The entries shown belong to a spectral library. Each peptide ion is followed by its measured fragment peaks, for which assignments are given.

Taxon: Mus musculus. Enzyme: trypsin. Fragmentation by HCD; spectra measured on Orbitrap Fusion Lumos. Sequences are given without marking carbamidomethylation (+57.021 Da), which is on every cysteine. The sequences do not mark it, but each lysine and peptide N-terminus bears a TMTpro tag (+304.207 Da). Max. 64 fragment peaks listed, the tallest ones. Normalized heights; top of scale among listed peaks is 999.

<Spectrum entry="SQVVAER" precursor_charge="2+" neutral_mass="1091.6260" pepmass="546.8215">
<masses>103.944 104.056 104.059 110.071 112.087 116.071 158.093 175.119 178.256 178.266 179.021 201.087 206.030 224.041 230.170 232.177 248.194 269.124 272.171 287.135 304.161 305.214 310.190 321.209 323.225 334.974 340.161 358.172 359.725 375.199 392.247 428.960 451.321 457.244 463.251 474.268 506.281 520.306 525.809 537.816 552.368 562.320 573.336 591.379 619.374 690.449 701.395 717.334 718.442 761.390 788.426 789.481 863.473 915.476 917.488 918.509 919.484 932.499 935.509 936.512 961.494 962.497 963.500 964.509</masses>
<heights>19 19 20 24 18 17 47 365 64 63 14 35 34 30 69 16 14 27 14 27 22 49 32 15 254 36 15 57 29 29 27 16 30 18 14 28 18 150 14 22 23 14 29 45 243 19 25 15 150 14 36 75 103 24 35 82 68 236 801 999 16 27 72 78</heights>
<annotation>"" "" "" "" "immonium R-NH3" "" "y(1)-NH3" "y(1)" "" "" "" "" "" "" "" "" "" "" "" "y(2)-NH3" "y(2)" "cleaved tag" "" "" "" "" "" "y(3)-NH3" "" "y(3)" "b(1)" "" "" "y(4)-NH3" "" "y(4)" "" "b(2)" "" "precursor-H2O(2+)" "" "" "y(5)" "a(3)" "b(3)" "a(4)" "y(6)" "" "b(4)" "" "" "b(5)" "" "" "" "" "" "" "" "" "" "" "" ""</annotation>
</Spectrum>
Certainty: firm

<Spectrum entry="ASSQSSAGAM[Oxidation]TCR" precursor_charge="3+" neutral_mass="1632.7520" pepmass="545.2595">
<masses>101.071 157.060 159.076 175.119 178.261 181.061 198.087 216.097 228.098 230.171 252.658 257.651 266.165 266.656 275.169 285.119 305.215 318.123 321.680 330.685 335.150 337.228 339.691 348.256 374.201 376.252 383.206 408.712 419.171 436.198 444.166 445.273 460.303 463.284 514.293 519.235 522.319 532.306 549.332 550.316 567.343 583.234 590.272 620.271 630.266 647.294 650.380 654.270 660.364 678.375 711.292 718.331 737.412 747.399 748.389 765.406 782.331 805.363 834.428 852.441 856.375 869.362 892.395 956.394</masses>
<heights>198 87 79 171 221 58 134 80 71 54 49 214 114 148 75 55 109 58 74 159 123 59 49 70 253 557 56 93 66 234 75 253 178 704 50 180 95 512 150 565 212 218 213 57 65 999 76 130 91 339 636 466 61 152 52 111 280 330 122 49 74 158 297 113</heights>
<annotation>"immonium Q" "" "int SA" "y(1)" "" "" "int SQ-H2O" "int SQ" "" "" "" "" "" "" "" "" "cleaved tag" "y(2)-NH3" "" "" "y(2)" "" "" "a(1)" "" "b(1)" "" "" "y(3)-NH3" "y(3)" "" "b(2)-H2O" "" "b(2)" "" "y(4)-CH4SO" "a(3)" "b(3)-H2O" "" "b(3)" "" "y(4)" "y(5)-CH4SO" "" "" "y(6)-CH4SO" "a(4)" "y(5)" "b(4)-H2O" "b(4)" "y(6)" "y(7)-CH4SO" "a(5)" "b(5)-H2O" "" "b(5)" "y(7)" "y(8)-CH4SO" "b(6)-H2O" "b(6)" "" "y(8)" "y(9)-CH4SO" "y(9)"</annotation>
</Spectrum>
Certainty: firm

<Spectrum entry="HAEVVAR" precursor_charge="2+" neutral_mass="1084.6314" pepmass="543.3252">
<masses>110.071 112.087 113.071 158.092 166.854 173.150 175.119 178.254 178.264 229.129 230.170 246.156 257.159 288.154 300.156 304.272 305.214 321.681 322.241 323.225 328.198 345.224 357.217 369.201 371.214 399.222 406.752 414.278 420.749 442.274 444.293 468.154 485.318 513.310 534.318 549.563 573.337 614.361 642.355 644.374 658.378 685.372 686.369 741.421 781.430 784.452 838.449 840.492 854.465 856.476 908.481 910.489 911.507 912.490 913.500 914.491 925.504 927.513 928.515 929.518 931.522 954.493 955.505 959.521</masses>
<heights>51 41 24 55 23 25 470 89 240 92 95 51 53 27 31 28 101 533 36 39 29 51 111 40 406 31 40 89 32 155 291 31 35 130 41 30 66 34 253 235 27 30 38 213 97 27 46 132 33 161 96 84 118 75 189 50 718 470 869 875 999 36 77 57</heights>
<annotation>"immonium H" "immonium R-NH3" "" "y(1)-NH3" "" "" "y(1)" "" "" "y(2)-NH3" "" "y(2)" "" "" "int AEV" "" "cleaved tag" "" "" "" "y(3)-NH3" "y(3)" "" "" "b(4)(2+)" "int AEVV" "" "a(1)" "b(5)(2+)" "b(1)" "y(4)" "" "a(2)" "b(2)" "precursor-H2O(2+)" "" "y(5)" "a(3)" "b(3)" "y(6)" "" "" "" "b(4)" "" "" "" "b(5)" "" "" "" "" "" "" "" "" "" "" "" "" "" "" "" ""</annotation>
</Spectrum>
Certainty: firm

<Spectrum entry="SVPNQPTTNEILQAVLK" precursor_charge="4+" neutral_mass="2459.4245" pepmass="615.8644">
<masses>101.071 104.107 120.081 136.076 178.260 184.073 210.025 212.103 215.139 229.130 230.171 242.150 243.134 244.093 294.687 305.215 307.947 318.703 336.193 340.162 345.140 354.203 385.963 388.289 390.205 392.247 401.092 407.225 413.093 415.738 442.785 449.274 451.320 460.165 463.321 473.304 483.170 491.315 508.340 516.192 543.242 557.205 557.247 562.294 564.404 574.389 580.304 598.315 619.373 636.401 656.331 663.418 663.474 677.848 686.854 687.475 702.412 704.331 734.510 765.445 779.918 830.473 875.512 1616.611</masses>
<heights>45 606 71 39 576 819 33 71 45 43 40 55 40 51 40 40 62 35 138 36 39 42 70 64 36 117 72 33 78 57 33 129 450 70 59 51 35 497 199 182 87 37 184 53 435 34 132 999 33 87 73 38 77 51 96 41 106 32 89 48 32 130 44 36</heights>
<annotation>"immonium Q" "" "" "" "" "" "" "" "" "" "" "" "" "" "" "cleaved tag" "" "" "" "int PNQ" "int TNE" "" "" "" "" "b(1)" "" "" "" "" "" "" "y(1)" "" "a(2)" "b(2)-H2O" "" "b(2)" "" "" "int PTTNE" "" "" "" "y(2)" "" "" "" "" "" "" "" "y(3)" "" "" "" "b(4)" "" "y(4)" "" "" "b(5)" "" ""</annotation>
</Spectrum>
Certainty: firm